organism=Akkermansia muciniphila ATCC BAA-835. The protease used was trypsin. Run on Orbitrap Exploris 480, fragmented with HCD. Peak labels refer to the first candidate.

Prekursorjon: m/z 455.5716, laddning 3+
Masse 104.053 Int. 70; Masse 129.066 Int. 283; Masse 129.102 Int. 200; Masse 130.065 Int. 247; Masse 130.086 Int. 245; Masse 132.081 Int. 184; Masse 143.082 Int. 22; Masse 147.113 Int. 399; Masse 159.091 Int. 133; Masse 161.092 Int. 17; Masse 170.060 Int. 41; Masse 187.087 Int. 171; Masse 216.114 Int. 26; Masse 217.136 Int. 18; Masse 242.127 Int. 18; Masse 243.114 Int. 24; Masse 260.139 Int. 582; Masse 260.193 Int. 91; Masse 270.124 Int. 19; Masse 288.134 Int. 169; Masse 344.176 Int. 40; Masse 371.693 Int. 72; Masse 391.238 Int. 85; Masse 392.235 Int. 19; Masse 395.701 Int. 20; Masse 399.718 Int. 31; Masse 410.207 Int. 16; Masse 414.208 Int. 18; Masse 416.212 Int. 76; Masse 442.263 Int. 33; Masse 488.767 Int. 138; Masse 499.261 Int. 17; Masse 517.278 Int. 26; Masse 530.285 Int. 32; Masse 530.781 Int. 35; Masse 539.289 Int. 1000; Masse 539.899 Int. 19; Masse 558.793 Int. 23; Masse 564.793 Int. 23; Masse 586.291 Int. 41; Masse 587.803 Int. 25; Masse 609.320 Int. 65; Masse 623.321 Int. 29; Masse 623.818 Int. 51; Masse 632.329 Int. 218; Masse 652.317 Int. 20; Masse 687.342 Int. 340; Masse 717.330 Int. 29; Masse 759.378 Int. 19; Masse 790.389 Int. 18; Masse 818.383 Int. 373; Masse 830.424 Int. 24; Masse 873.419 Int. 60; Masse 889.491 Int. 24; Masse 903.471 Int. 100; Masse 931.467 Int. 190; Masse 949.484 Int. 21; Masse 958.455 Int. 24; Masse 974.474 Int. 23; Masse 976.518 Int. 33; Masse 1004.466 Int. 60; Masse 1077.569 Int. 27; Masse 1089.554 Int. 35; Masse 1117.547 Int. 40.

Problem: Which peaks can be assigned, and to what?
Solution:
immonium M	104.053
y1-H2O	129.102
y1-NH3	130.086
y1	147.113
immonium W	159.091
a2	260.139
b2-H2O	270.124
b2	288.134
y3	391.238
y8++	488.767
internal-LRND	499.261
y9-H2O++	530.285
y9-NH3++	530.781
y9++	539.289
y10-H2O++	623.321
y10-NH3++	623.818
y10++	632.329
y6-NH3	759.378
y7	889.491
b8	974.474
y8	976.518
y9	1077.569

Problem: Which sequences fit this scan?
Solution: TWTSLRNDMIK (prob. 0.99)

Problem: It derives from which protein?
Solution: Uncharacterized protein (Amuc_1230, B2URH0), residues 51 to 61.

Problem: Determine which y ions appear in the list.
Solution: y1, y3, y7, y8, y9 and y10.